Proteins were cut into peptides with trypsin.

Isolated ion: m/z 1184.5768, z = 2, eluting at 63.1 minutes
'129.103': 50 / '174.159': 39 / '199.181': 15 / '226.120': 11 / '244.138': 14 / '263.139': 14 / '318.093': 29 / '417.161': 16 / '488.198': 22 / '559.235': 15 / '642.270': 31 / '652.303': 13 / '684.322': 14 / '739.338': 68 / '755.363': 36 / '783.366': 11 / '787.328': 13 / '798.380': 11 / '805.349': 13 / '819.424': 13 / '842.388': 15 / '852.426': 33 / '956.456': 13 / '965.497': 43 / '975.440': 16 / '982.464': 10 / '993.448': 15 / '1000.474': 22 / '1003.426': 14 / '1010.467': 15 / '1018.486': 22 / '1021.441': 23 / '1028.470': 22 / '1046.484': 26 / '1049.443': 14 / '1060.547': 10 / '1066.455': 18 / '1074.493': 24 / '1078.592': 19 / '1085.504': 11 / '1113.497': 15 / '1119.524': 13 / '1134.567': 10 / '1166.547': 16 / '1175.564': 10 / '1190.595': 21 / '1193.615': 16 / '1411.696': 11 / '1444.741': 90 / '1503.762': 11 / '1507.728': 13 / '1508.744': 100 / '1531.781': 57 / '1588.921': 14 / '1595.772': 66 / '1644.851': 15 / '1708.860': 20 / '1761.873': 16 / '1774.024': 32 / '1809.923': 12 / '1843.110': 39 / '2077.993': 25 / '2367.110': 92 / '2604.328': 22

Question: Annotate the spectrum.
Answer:
m/z 318.093: b3
m/z 417.161: b4
m/z 488.198: b5
m/z 559.235: b6
m/z 642.270: b7-H2O
m/z 652.303: y5
m/z 739.338: y6
m/z 755.363: b8-H2O
m/z 798.380: y14^2
m/z 842.388: b9-H2O
m/z 852.426: y7
m/z 965.497: y8
m/z 1010.467: b11-H2O
m/z 1078.592: y9
m/z 1175.564: p-H2O^2
m/z 1193.615: y10
m/z 1411.696: y12
m/z 1444.741: y13-CH4SO
m/z 1508.744: y13
m/z 1531.781: y14-CH4SO
m/z 1595.772: y14
m/z 1644.851: y15-CH4SO
m/z 1708.860: y15
m/z 1809.923: y16

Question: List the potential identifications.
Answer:
* SDDVAATLSPAM(+15.99)DILISSNFER	fairly high

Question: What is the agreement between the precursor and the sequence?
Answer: Referenced to the computed m/z of 1184.5705, the error is +5.3 ppm.

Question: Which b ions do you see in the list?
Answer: b3, b4, b5 and b6.

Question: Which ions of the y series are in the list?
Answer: y5, y6, y7, y8, y9, y10, y12, y13, y14, y15 and y16.